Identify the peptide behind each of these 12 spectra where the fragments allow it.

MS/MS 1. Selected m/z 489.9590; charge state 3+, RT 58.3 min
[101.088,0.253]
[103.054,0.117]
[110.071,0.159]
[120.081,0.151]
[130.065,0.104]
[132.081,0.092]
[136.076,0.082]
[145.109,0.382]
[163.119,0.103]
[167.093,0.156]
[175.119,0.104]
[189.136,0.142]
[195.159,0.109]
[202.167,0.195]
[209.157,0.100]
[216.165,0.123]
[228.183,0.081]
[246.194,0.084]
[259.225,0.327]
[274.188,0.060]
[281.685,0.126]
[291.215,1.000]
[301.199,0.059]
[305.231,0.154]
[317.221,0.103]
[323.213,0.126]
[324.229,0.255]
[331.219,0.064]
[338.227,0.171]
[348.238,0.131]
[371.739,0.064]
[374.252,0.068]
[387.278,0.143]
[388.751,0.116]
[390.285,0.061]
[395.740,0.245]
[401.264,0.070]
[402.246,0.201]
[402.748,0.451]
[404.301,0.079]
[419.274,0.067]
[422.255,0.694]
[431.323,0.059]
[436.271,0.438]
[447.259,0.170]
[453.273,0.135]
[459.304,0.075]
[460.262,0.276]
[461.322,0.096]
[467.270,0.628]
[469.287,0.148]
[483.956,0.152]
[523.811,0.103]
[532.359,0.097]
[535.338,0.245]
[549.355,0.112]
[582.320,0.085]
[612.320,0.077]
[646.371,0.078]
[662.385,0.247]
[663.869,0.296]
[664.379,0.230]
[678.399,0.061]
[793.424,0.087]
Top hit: unknown

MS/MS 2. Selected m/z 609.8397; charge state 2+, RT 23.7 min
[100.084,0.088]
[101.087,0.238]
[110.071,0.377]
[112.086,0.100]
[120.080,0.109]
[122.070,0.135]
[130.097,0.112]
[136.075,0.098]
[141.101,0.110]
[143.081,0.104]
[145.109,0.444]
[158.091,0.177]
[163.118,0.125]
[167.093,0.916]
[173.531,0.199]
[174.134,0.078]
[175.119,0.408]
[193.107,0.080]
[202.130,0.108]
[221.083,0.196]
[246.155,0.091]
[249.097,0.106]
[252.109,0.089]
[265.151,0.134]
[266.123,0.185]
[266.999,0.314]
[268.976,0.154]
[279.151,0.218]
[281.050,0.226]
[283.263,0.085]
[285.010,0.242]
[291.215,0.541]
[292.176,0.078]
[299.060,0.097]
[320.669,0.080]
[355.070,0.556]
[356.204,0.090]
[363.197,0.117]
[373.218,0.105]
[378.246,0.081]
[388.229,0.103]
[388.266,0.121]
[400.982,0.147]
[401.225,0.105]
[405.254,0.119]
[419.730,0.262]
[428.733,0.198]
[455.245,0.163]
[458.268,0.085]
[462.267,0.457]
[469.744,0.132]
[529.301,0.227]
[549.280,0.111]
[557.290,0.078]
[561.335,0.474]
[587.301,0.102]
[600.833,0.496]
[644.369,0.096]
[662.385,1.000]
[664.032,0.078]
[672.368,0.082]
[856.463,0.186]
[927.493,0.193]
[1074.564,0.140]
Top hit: [iTRAQ4plex]-FAH[Carbamidomethyl]TVVTSR - 90%
Formula: C51[13C]3H87N16[15N]O15
Calculated monoisotopic mass: 1217.6639 Da
Stretches of unproven order: T7-S8
Fragment ions:
110.07,imm H
112.09,imm R-NH3
120.08,imm F
145.11,cleaved tag
158.09,y1-NH3
175.12,y1
292.18,b1
320.67,b4-H2O(2+)
363.20,y3
419.73,y7-H2O(2+)
428.73,y7(2+)
455.25,y8-H2O(2+)
462.27,y4
529.30,a3
557.29,b3
561.34,y5
600.83,parent-H2O(2+)
644.37,y6-H2O
662.39,y6
856.46,b6
927.49,y8

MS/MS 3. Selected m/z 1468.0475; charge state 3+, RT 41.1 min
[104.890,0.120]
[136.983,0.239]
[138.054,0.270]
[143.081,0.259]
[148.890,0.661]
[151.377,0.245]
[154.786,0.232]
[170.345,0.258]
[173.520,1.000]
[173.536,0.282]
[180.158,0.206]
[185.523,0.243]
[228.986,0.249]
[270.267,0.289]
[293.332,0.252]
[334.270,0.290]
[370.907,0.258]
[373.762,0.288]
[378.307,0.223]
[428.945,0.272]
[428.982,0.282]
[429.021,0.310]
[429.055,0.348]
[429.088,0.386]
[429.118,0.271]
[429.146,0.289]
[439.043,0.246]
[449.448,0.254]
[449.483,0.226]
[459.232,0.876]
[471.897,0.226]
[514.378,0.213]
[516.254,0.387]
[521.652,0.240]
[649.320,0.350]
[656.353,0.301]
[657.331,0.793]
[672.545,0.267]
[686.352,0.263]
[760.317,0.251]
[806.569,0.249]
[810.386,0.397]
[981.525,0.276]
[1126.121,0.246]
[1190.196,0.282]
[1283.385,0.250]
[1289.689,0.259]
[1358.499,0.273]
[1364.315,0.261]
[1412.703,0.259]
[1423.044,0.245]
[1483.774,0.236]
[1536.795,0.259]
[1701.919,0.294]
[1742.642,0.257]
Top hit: [iTRAQ4plex]-GQEEGGGWDVEEDLELPPELDISPGAAGGAEDGFFVPPTK[iTRAQ4plex] via the M+2 peak - 55%; alternatively another sequence or form - 45%
Fragment ions:
459.23,b3
981.53,y19(2+)
1536.80,y14

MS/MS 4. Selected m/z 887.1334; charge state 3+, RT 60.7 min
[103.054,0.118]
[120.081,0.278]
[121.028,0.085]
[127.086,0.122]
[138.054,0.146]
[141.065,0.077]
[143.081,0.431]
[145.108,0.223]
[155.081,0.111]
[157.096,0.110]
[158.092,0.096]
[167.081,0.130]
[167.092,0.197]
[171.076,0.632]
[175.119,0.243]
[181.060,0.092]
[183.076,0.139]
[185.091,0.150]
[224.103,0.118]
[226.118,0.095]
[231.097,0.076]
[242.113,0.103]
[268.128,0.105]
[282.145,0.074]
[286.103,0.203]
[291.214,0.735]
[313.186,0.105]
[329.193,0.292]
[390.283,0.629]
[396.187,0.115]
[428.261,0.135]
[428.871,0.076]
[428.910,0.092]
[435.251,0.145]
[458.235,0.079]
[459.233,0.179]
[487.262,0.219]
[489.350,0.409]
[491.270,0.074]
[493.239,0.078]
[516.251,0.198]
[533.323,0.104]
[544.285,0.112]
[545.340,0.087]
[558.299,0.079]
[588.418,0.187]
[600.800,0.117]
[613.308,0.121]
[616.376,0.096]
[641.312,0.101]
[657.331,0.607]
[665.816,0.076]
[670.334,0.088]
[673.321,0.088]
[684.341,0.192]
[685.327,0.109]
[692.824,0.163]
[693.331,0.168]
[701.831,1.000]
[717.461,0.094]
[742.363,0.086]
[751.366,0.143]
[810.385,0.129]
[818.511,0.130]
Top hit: [iTRAQ4plex]-VTTVASH[Carbamidomethyl]TSDSDVPSGVTEVVVK[iTRAQ4plex] - 65%; alternatively another sequence or form - 35%
Fragment ions:
145.11,cleaved tag
224.10,int PSG-H2O
242.11,int PSG
291.21,y1
390.28,y2
428.26,b3-H2O
489.35,y3
545.34,b4
588.42,y4
600.80,b10(2+)
616.38,b5
692.82,b12-H2O(2+)
693.33,b12-H2O(2+) M+1
701.83,b12(2+)
717.46,y5
742.36,b13-H2O(2+)
751.37,b13(2+)
818.51,y6

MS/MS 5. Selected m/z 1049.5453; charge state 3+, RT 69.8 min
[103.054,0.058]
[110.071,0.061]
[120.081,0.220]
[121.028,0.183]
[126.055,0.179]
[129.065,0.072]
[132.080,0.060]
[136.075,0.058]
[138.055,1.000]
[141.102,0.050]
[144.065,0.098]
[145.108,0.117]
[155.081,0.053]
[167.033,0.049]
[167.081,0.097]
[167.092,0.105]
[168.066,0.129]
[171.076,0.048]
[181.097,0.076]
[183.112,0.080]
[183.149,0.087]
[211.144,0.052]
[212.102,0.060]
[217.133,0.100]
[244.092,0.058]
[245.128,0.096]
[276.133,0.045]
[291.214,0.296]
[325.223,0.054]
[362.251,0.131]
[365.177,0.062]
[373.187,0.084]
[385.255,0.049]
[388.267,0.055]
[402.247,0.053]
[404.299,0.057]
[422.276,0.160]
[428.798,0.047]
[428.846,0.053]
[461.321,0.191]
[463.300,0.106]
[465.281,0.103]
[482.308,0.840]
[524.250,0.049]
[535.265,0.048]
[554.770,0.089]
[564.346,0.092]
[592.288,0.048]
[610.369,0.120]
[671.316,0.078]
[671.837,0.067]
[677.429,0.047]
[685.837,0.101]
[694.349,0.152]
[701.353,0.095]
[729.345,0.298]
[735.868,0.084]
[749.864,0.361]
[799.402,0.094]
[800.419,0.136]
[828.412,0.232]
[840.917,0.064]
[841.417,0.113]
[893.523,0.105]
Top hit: [iTRAQ4plex]-FGGEH[Carbamidomethyl]VPNSPFQVTALAGDQPSVQPPLR - 30%; alternatively [iTRAQ4plex]-FGGE[Carbamidomethyl]HVPNSPFQVTALAGDQPSVQPPLR - 5%; alternatively another sequence or form - 65%
Localization is not certain.
Fragment ions, taking the likeliest candidate:
110.07,imm H
120.08,imm F
145.11,cleaved tag
244.09,int GGE
365.18,b5(2+)
373.19,int PFQ
385.26,y3
465.28,y4-NH3
482.31,y4
535.27,b4
554.77,b9-H2O(2+)
610.37,y5
671.32,int PNSPFQ
685.84,b11(2+)
701.35,a5
729.35,b5
749.86,b12(2+)
799.40,b13(2+)
800.42,a6
828.41,b6
840.92,b14-H2O(2+)
841.42,b14-NH3(2+)
893.52,y8

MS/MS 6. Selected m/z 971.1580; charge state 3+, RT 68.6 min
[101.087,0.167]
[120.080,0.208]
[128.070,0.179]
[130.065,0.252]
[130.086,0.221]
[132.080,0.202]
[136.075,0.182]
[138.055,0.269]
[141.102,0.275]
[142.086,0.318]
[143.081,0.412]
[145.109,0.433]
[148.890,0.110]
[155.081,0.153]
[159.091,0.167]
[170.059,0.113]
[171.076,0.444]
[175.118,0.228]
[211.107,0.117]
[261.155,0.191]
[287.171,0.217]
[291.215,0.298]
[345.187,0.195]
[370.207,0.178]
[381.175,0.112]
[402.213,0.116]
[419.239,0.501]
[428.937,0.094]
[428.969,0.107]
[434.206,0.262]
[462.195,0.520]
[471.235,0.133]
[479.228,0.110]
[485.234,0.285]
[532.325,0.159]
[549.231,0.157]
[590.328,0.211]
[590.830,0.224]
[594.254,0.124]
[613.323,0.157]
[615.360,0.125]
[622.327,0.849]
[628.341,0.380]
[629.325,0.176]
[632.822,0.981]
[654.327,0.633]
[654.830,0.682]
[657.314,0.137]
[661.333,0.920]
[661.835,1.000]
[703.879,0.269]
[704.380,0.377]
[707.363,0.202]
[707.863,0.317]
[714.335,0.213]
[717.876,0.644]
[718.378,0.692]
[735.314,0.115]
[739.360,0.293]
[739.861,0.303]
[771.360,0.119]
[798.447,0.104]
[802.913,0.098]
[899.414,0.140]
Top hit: [iTRAQ4plex]-GPP[Oxidation]GRP[Oxidation]GLP[Oxidation]GADGLP[Oxidation]GPP[Oxidation]GTM[Oxidation]LM[Oxidation]LPFR - 15%; alternatively [iTRAQ4plex]-GPP[Oxidation]GRP[Oxidation]GLP[Oxidation]GADGLP[Oxidation]GP[Oxidation]P[Oxidation]GTM[Oxidation]LMLPFR - 10%; alternatively [iTRAQ4plex]-GPP[Oxidation]GRP[Oxidation]GLP[Oxidation]GADGLP[Oxidation]GP[Oxidation]P[Oxidation]GTMLM[Oxidation]LPFR - 10%; alternatively another sequence or form - 65%
Localization is not certain.
Fragment ions, taking the likeliest candidate:
120.08,imm F
145.11,cleaved tag
175.12,y1
381.18,int P[Oxidation]GPP[Oxidation]
402.21,y3-NH3
419.24,y3
532.33,y4
615.36,y5-CH4SO
622.33,y11-CH4SO(2+)
632.82,b12(2+)
654.33,y11(2+)
654.83,y11(2+) M+1
661.33,b13(2+)
661.84,b13(2+) M+1
707.36,y13-CH4SO(2+)
707.86,y13-CH4SO(2+) M+1
717.88,b14(2+)
718.38,b14(2+) M+1
739.36,y13(2+)
739.86,y13(2+) M+1
802.91,b16(2+)

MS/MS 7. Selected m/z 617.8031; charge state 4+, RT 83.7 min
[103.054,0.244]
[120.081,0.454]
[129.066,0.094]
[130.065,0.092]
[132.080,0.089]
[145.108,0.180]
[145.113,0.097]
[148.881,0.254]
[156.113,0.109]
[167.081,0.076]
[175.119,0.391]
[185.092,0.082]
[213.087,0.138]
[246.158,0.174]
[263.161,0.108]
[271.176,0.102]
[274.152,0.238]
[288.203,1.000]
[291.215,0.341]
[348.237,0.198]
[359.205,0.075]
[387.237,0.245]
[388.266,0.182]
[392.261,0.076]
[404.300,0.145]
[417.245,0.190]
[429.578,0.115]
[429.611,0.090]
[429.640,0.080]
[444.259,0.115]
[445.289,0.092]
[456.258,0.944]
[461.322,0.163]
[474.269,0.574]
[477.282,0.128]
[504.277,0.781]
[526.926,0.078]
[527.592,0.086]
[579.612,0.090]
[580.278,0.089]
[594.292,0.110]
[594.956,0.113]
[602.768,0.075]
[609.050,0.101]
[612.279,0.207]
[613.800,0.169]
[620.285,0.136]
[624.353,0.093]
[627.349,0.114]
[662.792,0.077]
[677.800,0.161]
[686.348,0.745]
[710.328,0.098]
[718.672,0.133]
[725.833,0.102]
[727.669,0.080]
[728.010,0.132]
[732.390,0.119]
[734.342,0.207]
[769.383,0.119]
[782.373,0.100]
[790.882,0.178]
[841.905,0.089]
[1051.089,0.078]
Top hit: [iTRAQ4plex]-EISPDTTLLDLQNNDISELR, carrying a calcium ion in place of two protons (+37.947 Da) at an undetermined site - 90%
Fragment ions:
145.11,cleaved tag
167.08,int SP-H2O
175.12,y1
185.09,int SP
213.09,int PD
246.16,a1
271.18,y2-NH3
274.15,b1
288.20,y2
387.24,b2
417.25,y3
456.26,b3-H2O
474.27,b3
504.28,y4
620.29,y10(2+)
677.80,y11(2+)
686.35,b5
725.83,y12-NH3(2+)
734.34,y12(2+)
769.38,b6-H2O
782.37,y13-NH3(2+)
790.88,y13(2+)

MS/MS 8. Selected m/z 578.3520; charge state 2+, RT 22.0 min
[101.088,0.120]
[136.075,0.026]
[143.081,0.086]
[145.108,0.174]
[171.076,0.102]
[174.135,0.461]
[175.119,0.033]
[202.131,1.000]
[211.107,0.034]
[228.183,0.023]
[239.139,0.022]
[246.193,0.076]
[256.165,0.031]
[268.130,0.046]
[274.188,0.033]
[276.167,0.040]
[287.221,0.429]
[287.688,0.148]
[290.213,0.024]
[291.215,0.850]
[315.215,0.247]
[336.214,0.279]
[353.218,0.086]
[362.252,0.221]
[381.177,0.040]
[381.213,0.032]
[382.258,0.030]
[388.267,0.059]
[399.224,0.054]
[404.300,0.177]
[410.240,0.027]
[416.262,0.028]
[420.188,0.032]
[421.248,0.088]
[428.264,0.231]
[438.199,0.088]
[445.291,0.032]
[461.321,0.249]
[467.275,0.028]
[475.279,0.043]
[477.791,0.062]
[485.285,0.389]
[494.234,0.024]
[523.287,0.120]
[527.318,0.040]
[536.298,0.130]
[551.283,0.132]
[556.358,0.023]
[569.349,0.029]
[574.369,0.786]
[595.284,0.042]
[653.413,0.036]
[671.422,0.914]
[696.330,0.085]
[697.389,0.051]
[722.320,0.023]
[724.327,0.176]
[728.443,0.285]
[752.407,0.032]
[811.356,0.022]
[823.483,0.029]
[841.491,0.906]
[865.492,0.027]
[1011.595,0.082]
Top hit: [iTRAQ4plex]-GLQ[Deamidated]GLPGPK[iTRAQ4plex] - 90%
Formula: C47[13C]6H90N12[15N]2O14
Calculated monoisotopic mass: 1154.6903 Da
Stretches of unproven order: Q3-P6
Fragment ions:
145.11,cleaved tag
174.14,a1
202.13,b1
274.19,y1-NH3
287.22,a2
291.22,y1
315.22,b2
388.27,y2
416.26,a3
421.25,y7(2+)
428.26,y3-NH3
445.29,y3
477.79,y8(2+)
569.35,parent-H2O(2+)
841.49,y7
865.49,b8

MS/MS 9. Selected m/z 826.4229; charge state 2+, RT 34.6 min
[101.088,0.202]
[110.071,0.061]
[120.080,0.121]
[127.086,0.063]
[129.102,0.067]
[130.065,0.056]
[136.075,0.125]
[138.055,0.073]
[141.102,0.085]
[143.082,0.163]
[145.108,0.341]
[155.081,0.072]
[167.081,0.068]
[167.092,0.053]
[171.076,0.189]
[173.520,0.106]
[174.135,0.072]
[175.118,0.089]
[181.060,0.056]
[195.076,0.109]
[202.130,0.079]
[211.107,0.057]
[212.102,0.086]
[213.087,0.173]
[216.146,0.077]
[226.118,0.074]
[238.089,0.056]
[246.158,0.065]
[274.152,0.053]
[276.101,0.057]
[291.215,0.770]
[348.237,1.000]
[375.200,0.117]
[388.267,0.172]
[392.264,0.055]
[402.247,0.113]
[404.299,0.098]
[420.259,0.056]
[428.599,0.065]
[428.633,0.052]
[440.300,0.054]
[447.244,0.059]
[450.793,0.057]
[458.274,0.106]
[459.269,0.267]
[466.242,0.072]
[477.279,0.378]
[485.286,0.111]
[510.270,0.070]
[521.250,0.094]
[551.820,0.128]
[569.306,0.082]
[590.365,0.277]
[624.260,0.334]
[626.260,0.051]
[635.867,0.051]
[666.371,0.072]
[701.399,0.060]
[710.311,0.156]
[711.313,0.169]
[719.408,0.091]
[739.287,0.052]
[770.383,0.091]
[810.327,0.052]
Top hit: [iTRAQ4plex]-ALEE[Dehydrated]SNYELEGK[iTRAQ4plex] - 85%; alternatively another sequence or form - 15%
Formula: C67[13C]6H114N16[15N]2O25
Calculated monoisotopic mass: 1650.8345 Da
Stretches of unproven order: L2-E3, S5-N6
Fragment ions:
136.08,imm Y
145.11,cleaved tag
216.15,b1
291.22,y1
348.24,y2
458.27,b3
459.27,y3-H2O
477.28,y3
569.31,b4
590.37,y4
701.40,y5-H2O
719.41,y5
770.38,b6

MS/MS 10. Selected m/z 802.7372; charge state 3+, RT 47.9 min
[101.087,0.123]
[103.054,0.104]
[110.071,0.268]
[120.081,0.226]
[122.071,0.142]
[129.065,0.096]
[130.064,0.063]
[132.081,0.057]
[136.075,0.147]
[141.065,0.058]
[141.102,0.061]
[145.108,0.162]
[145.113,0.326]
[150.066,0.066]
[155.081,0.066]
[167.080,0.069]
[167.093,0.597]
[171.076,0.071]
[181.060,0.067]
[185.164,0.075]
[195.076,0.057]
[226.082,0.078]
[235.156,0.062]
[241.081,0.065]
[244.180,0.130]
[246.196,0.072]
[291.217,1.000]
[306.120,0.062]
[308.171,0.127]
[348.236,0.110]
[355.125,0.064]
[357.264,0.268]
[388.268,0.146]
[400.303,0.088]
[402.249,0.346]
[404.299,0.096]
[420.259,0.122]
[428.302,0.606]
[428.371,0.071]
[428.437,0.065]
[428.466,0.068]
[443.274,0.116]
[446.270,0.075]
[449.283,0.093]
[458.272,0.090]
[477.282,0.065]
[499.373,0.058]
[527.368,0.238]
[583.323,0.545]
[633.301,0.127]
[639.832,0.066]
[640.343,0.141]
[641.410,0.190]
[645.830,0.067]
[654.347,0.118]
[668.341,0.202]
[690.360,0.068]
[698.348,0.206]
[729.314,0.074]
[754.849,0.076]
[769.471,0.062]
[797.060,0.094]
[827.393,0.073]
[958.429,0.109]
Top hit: [iTRAQ4plex]-VLAVNQENEH[Carbamidomethyl]LMEDYEK[iTRAQ4plex] - 70%; alternatively another sequence or form - 30%
Fragment ions:
110.07,imm H
136.08,imm Y
244.18,b1
291.22,y1
308.17,int H[Carbamidomethyl]L
357.26,b2
400.30,a3
402.25,y2-H2O
420.26,y2
428.30,b3
499.37,a4
527.37,b4
583.32,y3
633.30,y8(2+)
641.41,b5
668.34,b10(2+)
698.35,y4
754.85,y10(2+)
769.47,b6
797.06,parent-NH3(3+)
827.39,y5
958.43,y6

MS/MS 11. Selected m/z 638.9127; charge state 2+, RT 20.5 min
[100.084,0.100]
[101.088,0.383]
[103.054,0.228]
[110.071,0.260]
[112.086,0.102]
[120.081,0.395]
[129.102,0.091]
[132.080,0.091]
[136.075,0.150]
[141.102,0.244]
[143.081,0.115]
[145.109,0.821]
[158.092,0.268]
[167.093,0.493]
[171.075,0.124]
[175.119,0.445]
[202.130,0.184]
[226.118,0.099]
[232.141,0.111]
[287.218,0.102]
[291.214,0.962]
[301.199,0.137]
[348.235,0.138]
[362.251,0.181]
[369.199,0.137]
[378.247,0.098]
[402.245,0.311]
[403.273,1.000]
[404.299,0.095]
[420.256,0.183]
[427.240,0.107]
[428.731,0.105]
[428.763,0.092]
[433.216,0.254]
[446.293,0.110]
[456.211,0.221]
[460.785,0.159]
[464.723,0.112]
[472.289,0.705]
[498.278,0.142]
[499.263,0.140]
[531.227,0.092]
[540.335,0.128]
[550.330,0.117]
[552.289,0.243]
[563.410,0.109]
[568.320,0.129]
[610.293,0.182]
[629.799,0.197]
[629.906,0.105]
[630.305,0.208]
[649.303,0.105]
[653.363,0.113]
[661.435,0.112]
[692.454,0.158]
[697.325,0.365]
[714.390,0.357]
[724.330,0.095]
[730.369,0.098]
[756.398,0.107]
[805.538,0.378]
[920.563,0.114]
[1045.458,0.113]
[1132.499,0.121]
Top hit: [iTRAQ4plex]-IVN[Deamidated]LK[iTRAQ4plex]EK[iTRAQ4plex] - 98%
Formula: C50[13C]9H105N12[15N]3O15
Calculated monoisotopic mass: 1275.8128 Da
Stretches of unproven order: I1-V2
Fragment ions:
145.11,cleaved tag
291.21,y1
402.25,y2-H2O
403.27,y4(2+)
420.26,y2
460.79,y5(2+)
472.29,b3
629.91,parent-H2O(2+)
692.45,y3
805.54,y4
920.56,y5

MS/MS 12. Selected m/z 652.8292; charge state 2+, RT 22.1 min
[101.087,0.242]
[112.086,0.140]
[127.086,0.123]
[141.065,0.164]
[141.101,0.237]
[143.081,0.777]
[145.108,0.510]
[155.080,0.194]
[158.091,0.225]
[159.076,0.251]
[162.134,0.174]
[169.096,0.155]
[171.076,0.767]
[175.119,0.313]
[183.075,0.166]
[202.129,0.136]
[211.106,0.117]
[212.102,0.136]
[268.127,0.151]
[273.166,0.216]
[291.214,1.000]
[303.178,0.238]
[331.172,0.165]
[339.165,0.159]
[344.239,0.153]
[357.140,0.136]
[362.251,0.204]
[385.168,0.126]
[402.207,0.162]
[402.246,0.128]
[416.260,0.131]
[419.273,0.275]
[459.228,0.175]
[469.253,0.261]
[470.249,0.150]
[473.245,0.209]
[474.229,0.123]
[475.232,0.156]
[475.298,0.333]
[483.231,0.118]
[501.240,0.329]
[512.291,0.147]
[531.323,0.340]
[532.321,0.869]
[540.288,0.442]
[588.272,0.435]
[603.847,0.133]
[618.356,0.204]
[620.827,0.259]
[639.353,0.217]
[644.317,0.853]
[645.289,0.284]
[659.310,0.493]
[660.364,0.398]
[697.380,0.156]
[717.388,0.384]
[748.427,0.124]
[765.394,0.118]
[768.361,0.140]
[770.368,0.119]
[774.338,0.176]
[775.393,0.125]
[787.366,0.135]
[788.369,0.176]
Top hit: [iTRAQ4plex]-QEADE[Carbamidomethyl]ATLAR - 60%; alternatively [iTRAQ4plex]-QE[Carbamidomethyl]ADEATLAR - 10%; alternatively another sequence or form - 30%
Localization is not certain.
Fragment ions, taking the likeliest candidate:
112.09,imm R-NH3
145.11,cleaved tag
158.09,y1-NH3
175.12,y1
273.17,b1
402.21,b2
473.25,b3
531.32,y5
588.27,b4
644.32,parent-NH3(2+)
717.39,y6
774.34,b5

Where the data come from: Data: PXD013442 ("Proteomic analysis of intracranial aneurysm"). Source organism: Homo sapiens. Recorded for this sample: material: brain vessel tissue; groups in itraq mix: control and three intracranial aneurysm subgroups (pooled). The peptides result from digestion with trypsin. Spectra were acquired by HCD fragmentation; the instrument was LTQ Orbitrap.